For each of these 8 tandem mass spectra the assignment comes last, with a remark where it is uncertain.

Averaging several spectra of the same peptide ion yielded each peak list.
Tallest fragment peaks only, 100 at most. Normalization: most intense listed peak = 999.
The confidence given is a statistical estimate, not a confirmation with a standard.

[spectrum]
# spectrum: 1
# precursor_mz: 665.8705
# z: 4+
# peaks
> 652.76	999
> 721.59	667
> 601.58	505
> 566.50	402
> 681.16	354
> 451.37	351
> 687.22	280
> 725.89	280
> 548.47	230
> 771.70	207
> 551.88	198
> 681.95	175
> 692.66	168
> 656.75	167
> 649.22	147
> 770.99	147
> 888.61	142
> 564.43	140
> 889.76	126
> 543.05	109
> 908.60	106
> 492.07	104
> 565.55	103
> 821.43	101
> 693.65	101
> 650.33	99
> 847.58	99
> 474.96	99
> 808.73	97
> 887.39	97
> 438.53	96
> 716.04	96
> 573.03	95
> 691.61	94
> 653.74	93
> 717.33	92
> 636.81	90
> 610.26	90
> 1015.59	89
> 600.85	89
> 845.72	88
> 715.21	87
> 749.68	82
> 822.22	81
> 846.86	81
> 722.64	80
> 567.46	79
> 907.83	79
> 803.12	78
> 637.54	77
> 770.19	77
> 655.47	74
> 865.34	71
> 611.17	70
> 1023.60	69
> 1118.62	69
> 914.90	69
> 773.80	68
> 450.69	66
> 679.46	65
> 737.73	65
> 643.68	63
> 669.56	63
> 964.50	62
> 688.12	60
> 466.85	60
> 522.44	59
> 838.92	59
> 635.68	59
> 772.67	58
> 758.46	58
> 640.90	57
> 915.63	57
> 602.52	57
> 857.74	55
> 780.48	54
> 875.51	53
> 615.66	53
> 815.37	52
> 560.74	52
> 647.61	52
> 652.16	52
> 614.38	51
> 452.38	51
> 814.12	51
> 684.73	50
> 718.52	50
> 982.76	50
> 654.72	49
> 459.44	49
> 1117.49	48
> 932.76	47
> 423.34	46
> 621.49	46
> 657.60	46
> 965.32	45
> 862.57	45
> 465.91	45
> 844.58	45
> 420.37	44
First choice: (itraq8)-VTIVQSSTVYNDTPATIDK(itraq8) (medium); alternatively (itraq8)-VTIVQSSTVYNDTPATLDK(itraq8) (very low)
These differ only by I and L, which have the same mass.
Peak labels, taking the likeliest candidate: 451.37 (y1), 566.50 (y2), 679.46 (y3), 780.48 (y4), 474.96 (y6(2+)), 721.59 (y10(2+)), 770.99 (y11(2+)), 821.43 (y12(2+)), 908.60 (y14(2+)), 717.33 (b4), 845.72 (b5), 601.58 (b9-H2O(2+)), 452.38 (y1 iso1), 567.46 (y2 iso1), 718.52 (b4 iso1)

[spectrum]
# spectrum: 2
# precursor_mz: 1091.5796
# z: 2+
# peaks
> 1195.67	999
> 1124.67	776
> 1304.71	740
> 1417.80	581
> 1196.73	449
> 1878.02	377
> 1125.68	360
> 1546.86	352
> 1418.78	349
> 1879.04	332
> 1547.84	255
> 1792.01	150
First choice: (itraq8)-SMLELVFAPAEEWISR (fairly high)
Calculated monoisotopic mass: 2181.1447 Da
Peak labels: 1304.71 (y11), 1417.80 (y12), 1546.86 (y13), 1124.67 (b7), 1195.67 (b8), 1125.68 (b7 iso1), 1196.73 (b8 iso1), 1418.78 (y12 iso1), 1547.84 (y13 iso1)

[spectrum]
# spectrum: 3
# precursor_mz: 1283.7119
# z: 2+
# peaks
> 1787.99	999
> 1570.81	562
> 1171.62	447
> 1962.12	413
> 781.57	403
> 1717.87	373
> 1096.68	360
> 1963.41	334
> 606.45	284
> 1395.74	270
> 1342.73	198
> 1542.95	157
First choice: (itraq8)-FLSQPFFVAEVFTGSPGK(itraq8) (low)
Peak labels: 1096.68 (y8), 1395.74 (y11), 1542.95 (y12), 1171.62 (b7), 1962.12 (b15)

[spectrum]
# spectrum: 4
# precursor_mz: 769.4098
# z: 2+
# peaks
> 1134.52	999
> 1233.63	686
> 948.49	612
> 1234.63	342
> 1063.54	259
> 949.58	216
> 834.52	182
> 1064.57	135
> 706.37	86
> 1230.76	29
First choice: (itraq8)-VADDNSVSVTAR (fairly high)
Calculated monoisotopic mass: 1536.8051 Da
Peak labels: 948.49 (y9), 1063.54 (y10), 1134.52 (y11), 949.58 (y9 iso1), 1064.57 (y10 iso1)

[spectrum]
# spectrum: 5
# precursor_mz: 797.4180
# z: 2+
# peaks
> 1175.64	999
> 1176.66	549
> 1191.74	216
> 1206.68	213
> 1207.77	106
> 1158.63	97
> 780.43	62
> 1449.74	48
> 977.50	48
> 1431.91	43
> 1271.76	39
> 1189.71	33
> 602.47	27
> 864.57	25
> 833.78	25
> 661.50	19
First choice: (itraq8)-NPTNFNVDNVR (fairly high)
Calculated monoisotopic mass: 1592.8214 Da
Peak labels: 602.47 (y5), 977.50 (y8), 1175.64 (y10), 1206.68 (b8), 1158.63 (y10-NH3), 1189.71 (b8-NH3), 1176.66 (y10 iso1), 1207.77 (b8 iso1)

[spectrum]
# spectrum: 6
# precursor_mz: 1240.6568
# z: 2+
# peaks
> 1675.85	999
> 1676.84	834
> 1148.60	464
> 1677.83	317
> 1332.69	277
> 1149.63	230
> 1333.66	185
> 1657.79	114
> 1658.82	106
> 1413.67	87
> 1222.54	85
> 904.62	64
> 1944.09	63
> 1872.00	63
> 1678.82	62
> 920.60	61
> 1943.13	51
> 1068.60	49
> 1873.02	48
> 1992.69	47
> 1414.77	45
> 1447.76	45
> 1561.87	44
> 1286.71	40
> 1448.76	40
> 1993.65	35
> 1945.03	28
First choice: (itraq8)-AIGMQVEDHQFDPVASK(itraq8) (fairly high)
Calculated monoisotopic mass: 2479.2991 Da
Peak labels: 920.60 (y6), 1332.69 (y9), 1447.76 (y10), 1675.85 (y12), 904.62 (b6), 1148.60 (b8), 1413.67 (b10), 1872.00 (b14), 1943.13 (b15), 1657.79 (b12-H2O), 1149.63 (b8 iso1), 1333.66 (y9 iso1), 1414.77 (b10 iso1), 1448.76 (y10 iso1), 1676.84 (y12 iso1), 1873.02 (b14 iso1), 1944.09 (b15 iso1)

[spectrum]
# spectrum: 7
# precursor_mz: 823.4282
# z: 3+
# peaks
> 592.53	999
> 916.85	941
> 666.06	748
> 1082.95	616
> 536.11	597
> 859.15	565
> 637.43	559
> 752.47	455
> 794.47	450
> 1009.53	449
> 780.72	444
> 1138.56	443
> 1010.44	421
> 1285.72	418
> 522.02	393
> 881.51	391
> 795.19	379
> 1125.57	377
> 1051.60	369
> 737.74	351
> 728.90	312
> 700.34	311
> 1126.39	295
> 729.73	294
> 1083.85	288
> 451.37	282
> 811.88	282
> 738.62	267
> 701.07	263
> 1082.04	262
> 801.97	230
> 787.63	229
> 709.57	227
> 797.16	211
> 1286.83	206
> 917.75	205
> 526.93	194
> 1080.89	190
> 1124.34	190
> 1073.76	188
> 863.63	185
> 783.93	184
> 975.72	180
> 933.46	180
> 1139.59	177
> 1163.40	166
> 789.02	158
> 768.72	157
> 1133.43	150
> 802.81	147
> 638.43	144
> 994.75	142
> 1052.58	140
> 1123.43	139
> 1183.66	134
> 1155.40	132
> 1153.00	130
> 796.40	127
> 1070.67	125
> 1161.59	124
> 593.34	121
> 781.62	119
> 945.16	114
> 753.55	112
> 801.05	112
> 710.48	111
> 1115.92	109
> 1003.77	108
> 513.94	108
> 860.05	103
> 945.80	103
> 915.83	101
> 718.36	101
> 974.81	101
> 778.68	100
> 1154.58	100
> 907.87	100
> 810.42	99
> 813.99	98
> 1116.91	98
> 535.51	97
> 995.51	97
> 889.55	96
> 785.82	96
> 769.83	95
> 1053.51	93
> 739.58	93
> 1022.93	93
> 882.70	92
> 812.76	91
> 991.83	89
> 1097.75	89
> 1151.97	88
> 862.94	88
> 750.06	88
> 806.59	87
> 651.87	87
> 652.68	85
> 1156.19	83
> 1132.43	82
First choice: (itraq8)-GC(cam)PVNTHLFSGIEDGEK(itraq8) (high)
Calculated monoisotopic mass: 2467.2627 Da
Peak labels: 451.37 (y1), 637.43 (y3), 752.47 (y4), 881.51 (y5), 1051.60 (y7), 1138.56 (y8), 1285.72 (y9), 768.72 (y11(2+)), 718.36 (b4), 933.46 (b6), 1070.67 (b7), 536.11 (b7(2+)), 1183.66 (b8), 592.53 (b8(2+)), 666.06 (b9(2+)), 709.57 (b10(2+)), 737.74 (b11(2+)), 794.47 (b12(2+)), 859.15 (b13(2+)), 945.16 (b15(2+)), 1009.53 (b16(2+)), 638.43 (y3 iso1), 753.55 (y4 iso1), 882.70 (y5 iso1), 1139.59 (y8 iso1), 1286.83 (y9 iso1)

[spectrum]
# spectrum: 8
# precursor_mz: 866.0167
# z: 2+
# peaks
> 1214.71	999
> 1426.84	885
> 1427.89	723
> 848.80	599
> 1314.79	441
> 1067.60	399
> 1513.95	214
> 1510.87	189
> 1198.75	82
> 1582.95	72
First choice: (itraq8)-LVFVTNNSTK(itraq8) (low)
Peak labels: 1067.60 (y7), 1214.71 (y8)

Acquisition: Taxonomy: Arabidopsis thaliana. Fragmentation by CID. MS2 resolution: low (0.5 m/z tolerance).